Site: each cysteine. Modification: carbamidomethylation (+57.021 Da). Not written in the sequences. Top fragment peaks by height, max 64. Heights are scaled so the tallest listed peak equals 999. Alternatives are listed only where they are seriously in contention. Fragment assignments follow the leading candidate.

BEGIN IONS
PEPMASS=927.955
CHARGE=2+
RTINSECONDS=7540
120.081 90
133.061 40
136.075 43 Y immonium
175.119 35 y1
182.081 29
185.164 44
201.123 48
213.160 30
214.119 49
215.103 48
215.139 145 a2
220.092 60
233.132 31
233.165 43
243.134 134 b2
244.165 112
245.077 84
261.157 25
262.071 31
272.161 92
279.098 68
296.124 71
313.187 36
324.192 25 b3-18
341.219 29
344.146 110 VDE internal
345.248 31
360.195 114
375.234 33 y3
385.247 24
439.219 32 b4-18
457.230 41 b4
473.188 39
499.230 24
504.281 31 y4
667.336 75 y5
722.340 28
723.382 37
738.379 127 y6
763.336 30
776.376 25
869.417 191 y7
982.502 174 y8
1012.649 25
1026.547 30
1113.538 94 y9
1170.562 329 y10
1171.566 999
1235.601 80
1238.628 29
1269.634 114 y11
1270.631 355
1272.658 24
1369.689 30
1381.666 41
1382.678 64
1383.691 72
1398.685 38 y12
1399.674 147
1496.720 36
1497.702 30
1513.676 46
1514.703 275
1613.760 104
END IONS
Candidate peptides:
1. ELVDEVGMLMAYEVTR (0.99)
Modified residues: none
Molecular formula: C80H131N19O27S2
Theoretical neutral mass: 1853.8903 Da
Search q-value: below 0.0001
Protein: Uracil phosphoribosyltransferase (upp, P67395)
Taxon: Staphylococcus aureus
Observed mass: 1853.895 Da
Order taken from the database: E1-L2, V3-D4, V14-T15

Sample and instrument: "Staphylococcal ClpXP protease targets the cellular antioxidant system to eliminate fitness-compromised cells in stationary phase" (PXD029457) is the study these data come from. The sample under study is from Staphylococcus aureus. The digest was prepared with trypsin. Instrument of acquisition: Orbitrap Fusion Lumos.